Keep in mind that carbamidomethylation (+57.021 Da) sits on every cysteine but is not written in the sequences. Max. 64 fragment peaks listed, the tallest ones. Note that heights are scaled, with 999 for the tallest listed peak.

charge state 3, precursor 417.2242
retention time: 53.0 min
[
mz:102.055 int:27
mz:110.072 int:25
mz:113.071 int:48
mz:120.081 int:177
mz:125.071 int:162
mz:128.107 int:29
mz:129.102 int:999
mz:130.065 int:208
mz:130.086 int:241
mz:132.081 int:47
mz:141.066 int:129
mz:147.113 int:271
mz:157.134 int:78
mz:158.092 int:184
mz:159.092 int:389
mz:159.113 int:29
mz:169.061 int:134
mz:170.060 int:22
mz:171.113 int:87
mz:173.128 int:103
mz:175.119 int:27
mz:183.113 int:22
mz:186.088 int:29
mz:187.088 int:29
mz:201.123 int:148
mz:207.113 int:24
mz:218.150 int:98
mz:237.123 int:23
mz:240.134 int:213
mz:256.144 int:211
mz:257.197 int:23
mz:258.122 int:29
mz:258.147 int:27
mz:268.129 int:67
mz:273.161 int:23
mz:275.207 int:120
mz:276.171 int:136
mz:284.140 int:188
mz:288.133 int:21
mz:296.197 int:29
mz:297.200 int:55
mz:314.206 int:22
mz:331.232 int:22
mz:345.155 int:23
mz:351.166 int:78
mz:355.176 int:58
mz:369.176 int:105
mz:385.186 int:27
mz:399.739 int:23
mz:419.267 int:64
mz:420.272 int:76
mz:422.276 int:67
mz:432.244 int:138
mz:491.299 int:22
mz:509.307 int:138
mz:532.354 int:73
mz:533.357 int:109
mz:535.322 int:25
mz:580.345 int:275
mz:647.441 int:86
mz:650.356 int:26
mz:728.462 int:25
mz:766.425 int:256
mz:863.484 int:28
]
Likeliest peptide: EGVTPWASFKK
ID confidence: confident
PTMs: none
Elemental formula: C59H88N14O16
Organism: Homo sapiens
Precursor neutral mass: 1248.651 Da
Order taken from the database: E1-T4
Assigned peaks: a1 (102.055), immonium F (120.081), y1-H2O (129.102), y1-NH3 (130.086), y1 (147.113), immonium W (159.092), b2-H2O (169.061), y2-H2O (257.197), a3 (258.147), b3-H2O (268.129), y2 (275.207), int(WAS) (345.155), int(PWA) (355.176), b4-H2O (369.176), int(TPW) (385.186), y3 (422.276), y7++ (432.244), y4-H2O (491.299), y4 (509.307), y5 (580.345), y6 (766.425), y7 (863.484)

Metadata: organism=Homo sapiens. Conditions of this sample: strain: HUVEC (primary human umbilical vein endothelial cells); material: endothelial cells; treatment: interleukin 1-beta; extract: cytoplasmic fraction; method: Q Exactive, data-dependent acquisition, label-free. Digest: trypsin. Frag. method: HCD.